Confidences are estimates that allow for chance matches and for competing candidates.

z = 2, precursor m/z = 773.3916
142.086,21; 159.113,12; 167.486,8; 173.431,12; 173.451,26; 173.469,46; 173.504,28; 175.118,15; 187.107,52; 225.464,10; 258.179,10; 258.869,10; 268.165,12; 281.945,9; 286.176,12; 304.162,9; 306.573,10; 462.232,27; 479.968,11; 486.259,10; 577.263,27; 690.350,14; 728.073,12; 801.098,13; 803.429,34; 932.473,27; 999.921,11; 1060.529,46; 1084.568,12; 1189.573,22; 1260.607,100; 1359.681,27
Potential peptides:
1. K[Carboxymethyl]VAEQELLDASER [75%]
Explained peaks: 159.113 -> a1, 175.118 -> y1, 258.179 -> a2, 268.165 -> b2-H2O, 286.176 -> b2, 304.162 -> y2, 462.232 -> y4, 486.259 -> b4, 577.263 -> y5, 690.350 -> y6, 803.429 -> y7, 932.473 -> y8, 1060.529 -> y9, 1084.568 -> b9, 1189.573 -> y10, 1260.607 -> y11, 1359.681 -> y12

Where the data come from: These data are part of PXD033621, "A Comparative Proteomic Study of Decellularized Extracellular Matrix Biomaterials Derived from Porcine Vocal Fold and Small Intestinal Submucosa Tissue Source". The sample was obtained from Sus scrofa. Experimental condition: material: vocal fold; treatment: native (not decellularized). Digestion of the proteins employed trypsin. Instrument | Orbitrap Fusion.